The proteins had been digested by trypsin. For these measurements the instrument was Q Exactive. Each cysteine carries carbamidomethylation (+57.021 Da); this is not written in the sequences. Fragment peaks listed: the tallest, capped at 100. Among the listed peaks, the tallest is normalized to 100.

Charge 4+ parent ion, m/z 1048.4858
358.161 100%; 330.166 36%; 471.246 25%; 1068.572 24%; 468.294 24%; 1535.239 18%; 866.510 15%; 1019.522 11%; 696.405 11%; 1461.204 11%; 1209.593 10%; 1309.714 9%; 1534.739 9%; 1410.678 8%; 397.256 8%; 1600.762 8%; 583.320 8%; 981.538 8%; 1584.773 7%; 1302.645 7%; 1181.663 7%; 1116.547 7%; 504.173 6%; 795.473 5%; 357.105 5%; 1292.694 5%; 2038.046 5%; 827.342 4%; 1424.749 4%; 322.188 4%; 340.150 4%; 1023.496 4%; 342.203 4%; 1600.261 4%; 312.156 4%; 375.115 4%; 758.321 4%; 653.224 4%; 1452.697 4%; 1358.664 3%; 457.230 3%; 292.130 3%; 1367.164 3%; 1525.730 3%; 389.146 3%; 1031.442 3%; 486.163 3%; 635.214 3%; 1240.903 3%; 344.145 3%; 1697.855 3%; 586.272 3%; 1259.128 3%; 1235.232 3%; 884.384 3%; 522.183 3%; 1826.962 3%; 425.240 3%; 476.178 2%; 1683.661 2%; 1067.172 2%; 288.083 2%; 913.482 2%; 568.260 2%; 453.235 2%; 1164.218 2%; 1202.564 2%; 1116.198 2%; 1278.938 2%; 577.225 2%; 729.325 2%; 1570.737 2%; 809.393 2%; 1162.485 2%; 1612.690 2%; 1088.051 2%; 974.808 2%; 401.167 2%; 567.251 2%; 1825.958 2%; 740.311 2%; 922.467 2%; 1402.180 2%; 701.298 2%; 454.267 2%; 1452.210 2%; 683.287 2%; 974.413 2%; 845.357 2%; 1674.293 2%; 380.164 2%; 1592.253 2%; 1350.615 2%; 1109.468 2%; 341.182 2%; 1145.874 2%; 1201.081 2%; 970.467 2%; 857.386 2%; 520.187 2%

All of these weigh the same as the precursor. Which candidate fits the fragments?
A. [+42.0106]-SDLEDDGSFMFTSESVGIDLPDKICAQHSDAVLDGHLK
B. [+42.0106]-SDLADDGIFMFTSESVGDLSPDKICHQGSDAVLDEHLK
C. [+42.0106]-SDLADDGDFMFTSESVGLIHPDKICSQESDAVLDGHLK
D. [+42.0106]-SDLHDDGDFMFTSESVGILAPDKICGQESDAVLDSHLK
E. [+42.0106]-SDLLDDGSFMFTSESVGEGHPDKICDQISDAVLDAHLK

E, that is, [+42.0106]-SDLLDDGSFMFTSESVGEGHPDKICDQISDAVLDAHLK. Matched b and y ions by option: 5 for A, 2 for B, 3 for C, 2 for D and 38 for E.

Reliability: confident
Peak assignments: 358.161: b3; 330.166: a3; 471.246: b4; 1068.572: y10; 468.294: y4; 1535.239: y28^2+i; 866.510: y8; 1019.522: y18^2; 696.405: y6; 1461.204: y27^2; 1209.593: y22^2; 1309.714: y12; 1534.739: y28^2; 1410.678: y26^2; 397.256: y3; 1600.762: y29^2+i; 583.320: y5; 981.538: y9; 1584.773: y14; 1302.645: y24^2; 1181.663: y11; 795.473: y7; 1292.694: y12-NH3; 2038.046: y18; 827.342: b8-H2O; 1424.749: y13; 322.188: internal AHL; 340.150: b3-H2O; 1023.496: y28^3; 342.203: internal DLL; 1600.261: y29^2; 375.115: internal DDGS; 758.321: b7; 1452.697: y27-NH3^2; 457.230: internal DLLD; 292.130: internal GSF; 1367.164: y25^2; 1525.730: y28-H2O^2; 1240.903: y34^3; 344.145: internal LDD; 1697.855: y15; 586.272: b5; 1259.128: y23^2; 1826.962: y16+i; 1067.172: y29^3; 288.083: internal DDG; 913.482: y16^2; 568.260: b5-H2O; 453.235: b4-H2O; 1164.218: y32^3; 1202.564: y33^3; 1116.198: y30^3; 729.325: internal PDKICD; 1088.051: y19^2; 401.167: internal LDDG; 1825.958: y16; 740.311: b7-H2O; 1402.180: y26-NH3^2; 701.298: b6; 454.267: internal PDKI; 1452.210: y27-H2O^2; 683.287: b6-H2O; 974.413: b9-H2O; 845.357: b8; 380.164: internal MFT; 341.182: internal PDK; 1201.081: y22-NH3^2